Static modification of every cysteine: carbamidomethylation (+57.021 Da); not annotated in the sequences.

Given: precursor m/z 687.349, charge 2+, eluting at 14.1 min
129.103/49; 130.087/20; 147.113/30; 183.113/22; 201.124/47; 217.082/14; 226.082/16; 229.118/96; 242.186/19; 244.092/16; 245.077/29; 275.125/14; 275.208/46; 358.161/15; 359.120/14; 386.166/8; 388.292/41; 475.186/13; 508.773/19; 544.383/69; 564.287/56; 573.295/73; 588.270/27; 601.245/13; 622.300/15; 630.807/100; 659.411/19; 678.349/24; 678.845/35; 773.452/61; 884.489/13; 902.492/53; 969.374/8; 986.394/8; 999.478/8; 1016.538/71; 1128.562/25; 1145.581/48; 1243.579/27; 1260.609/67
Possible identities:
  IDENENN[Deamidated]GVLKK - 99%
Molecular formula: C57H96N16O23 | Residues the ladder does not order: G8-V9
Peak annotations:
129.103	y1-18
130.087	y1-17
147.113	y1
201.124	a2
217.082	internal DE-28
226.082	internal EN-18
229.118	b2
242.186	internal LK
244.092	internal EN
245.077	internal DE
275.208	y2
358.161	b3
359.120	internal DEN
386.166	internal NN[Deamidated]GV
388.292	y3
508.773	y9^2+
544.383	y5
564.287	y10-18^2+
573.295	y10^2+
601.245	b5
622.300	y11-17^2+
630.807	y11^2+
659.411	y6
678.349	prec-18^2+
678.845	prec-18^2+ iso1
773.452	y7
884.489	y8-18
902.492	y8
969.374	b9-17
1016.538	y9
1128.562	y10-17
1145.581	y10
1243.579	y11-17
1260.609	y11

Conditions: The sample originates from Homo sapiens. Digestion was done with trypsin. The data were collected using HCD fragmentation.